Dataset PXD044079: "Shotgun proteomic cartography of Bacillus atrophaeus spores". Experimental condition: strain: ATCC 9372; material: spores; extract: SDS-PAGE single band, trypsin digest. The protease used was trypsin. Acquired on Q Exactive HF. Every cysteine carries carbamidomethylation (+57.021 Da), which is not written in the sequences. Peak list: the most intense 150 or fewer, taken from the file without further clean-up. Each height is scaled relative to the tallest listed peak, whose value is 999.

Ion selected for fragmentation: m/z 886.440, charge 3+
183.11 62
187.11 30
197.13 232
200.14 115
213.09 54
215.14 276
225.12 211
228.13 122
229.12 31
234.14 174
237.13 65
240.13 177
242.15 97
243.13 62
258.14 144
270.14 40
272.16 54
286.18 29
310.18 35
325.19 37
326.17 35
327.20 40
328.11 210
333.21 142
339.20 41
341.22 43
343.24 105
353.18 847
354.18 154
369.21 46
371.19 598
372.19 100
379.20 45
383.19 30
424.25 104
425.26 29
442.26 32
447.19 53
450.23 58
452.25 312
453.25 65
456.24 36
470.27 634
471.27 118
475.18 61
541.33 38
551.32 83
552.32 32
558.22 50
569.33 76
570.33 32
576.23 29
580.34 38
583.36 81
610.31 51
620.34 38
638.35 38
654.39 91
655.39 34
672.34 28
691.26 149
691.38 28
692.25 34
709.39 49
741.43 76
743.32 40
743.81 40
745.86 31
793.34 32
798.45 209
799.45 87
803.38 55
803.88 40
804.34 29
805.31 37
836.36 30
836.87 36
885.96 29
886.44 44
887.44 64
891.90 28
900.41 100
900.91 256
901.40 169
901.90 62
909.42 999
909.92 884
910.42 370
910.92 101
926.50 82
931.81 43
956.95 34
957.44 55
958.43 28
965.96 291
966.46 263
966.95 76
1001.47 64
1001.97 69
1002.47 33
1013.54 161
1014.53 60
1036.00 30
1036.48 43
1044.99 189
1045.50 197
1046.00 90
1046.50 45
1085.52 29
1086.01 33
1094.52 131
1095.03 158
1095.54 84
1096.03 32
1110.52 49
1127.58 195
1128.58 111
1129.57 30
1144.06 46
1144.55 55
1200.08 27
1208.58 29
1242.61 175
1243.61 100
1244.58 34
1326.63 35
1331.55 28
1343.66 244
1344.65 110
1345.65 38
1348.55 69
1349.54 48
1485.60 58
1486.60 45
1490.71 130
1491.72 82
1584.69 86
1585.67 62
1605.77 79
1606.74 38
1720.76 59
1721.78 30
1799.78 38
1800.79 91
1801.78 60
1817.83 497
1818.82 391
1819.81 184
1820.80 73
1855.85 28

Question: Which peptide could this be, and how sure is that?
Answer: EIQVVSALPDDFTDNSQGSAIHVSK
How sure: 0.99

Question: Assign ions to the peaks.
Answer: internal VS 187.11, internal QV-CO 200.14, internal PD 213.09, a2 215.14, b2-H2O 225.12, internal QV 228.13, y2 234.14, internal HV 237.13, internal VSA-H2O 240.13, internal IQ 242.15, b2 243.13, internal VSA 258.14, internal SAL 272.16, internal VVS 286.18, internal LPD 326.17, internal QVV 327.20, internal PDD 328.11, y3 333.21, internal IQV 341.22, b3-H2O 353.18, b3-H2O isotope 354.18, internal SALP 369.21, b3 371.19, b3 isotope 372.19, a4 442.26, b4-H2O 452.25, b4-H2O isotope 453.25, b4 470.27, b4 isotope 471.27, internal PDDF 475.18, a5 541.33, b5-H2O 551.32, b5 569.33, b5 isotope 570.33, internal PDDFT 576.23, y5 583.36, b6-H2O 638.35, y6 654.39, y6 isotope 655.39, y13(2+) 672.34, internal PDDFTD 691.26, internal PDDFTD isotope 692.25, b7-H2O 709.39, y7 741.43, y14(2+) 745.86, y8 798.45, y8 isotope 799.45, y15(2+) 803.38, y15(2+) isotope 803.88, parent(3+) 886.44, y17-H2O(2+) 900.41, y17-NH3(2+) 900.91, y17-NH3(2+) isotope 901.40, y17-NH3(2+) 2nd isotope 901.90, y17(2+) 909.42, y17(2+) isotope 909.92, y17(2+) 2nd isotope 910.42, y17(2+) 3rd isotope 910.92, y9 926.50, y18-H2O(2+) 956.95, y18-NH3(2+) 957.44, y18(2+) 965.96, y18(2+) isotope 966.46, y19(2+) 1001.47, y19(2+) isotope 1001.97, y19(2+) 2nd isotope 1002.47, y10 1013.54, y20-H2O(2+) 1036.00, y20-NH3(2+) 1036.48, y20(2+) 1044.99, y20(2+) isotope 1045.50, y20(2+) 2nd isotope 1046.00, y20(2+) 3rd isotope 1046.50, y21-H2O(2+) 1085.52, y21(2+) 1094.52, y21(2+) isotope 1095.03, y21(2+) 2nd isotope 1095.54, y21(2+) 3rd isotope 1096.03, y11 1127.58, y11 isotope 1128.58, y22(2+) 1144.06, y12 1242.61, y12 isotope 1243.61, y13-NH3 1326.63, y13 1343.66, y13 isotope 1344.65, y13 2nd isotope 1345.65, y14 1490.71, y14 isotope 1491.72, y15 1605.77, y16 1720.76, y16 isotope 1721.78, y17-NH3 1800.79, y17-NH3 isotope 1801.78, y17 1817.83

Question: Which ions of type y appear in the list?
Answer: y2, y3, y5, y6, y7, y8, y9, y10, y11, y12, y13, y14, y15, y16, y17, y18, y19, y20, y21 and y22.

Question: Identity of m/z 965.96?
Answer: m/z 965.96 represents y18(2+), namely the last 18 residues (LPDDFTDNSQGSAIHVSK), charge 2+.

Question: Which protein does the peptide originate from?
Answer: 6-phosphogluconolactonase (BATR1942_04190, A0ABN3Z899), residues 230 to 254.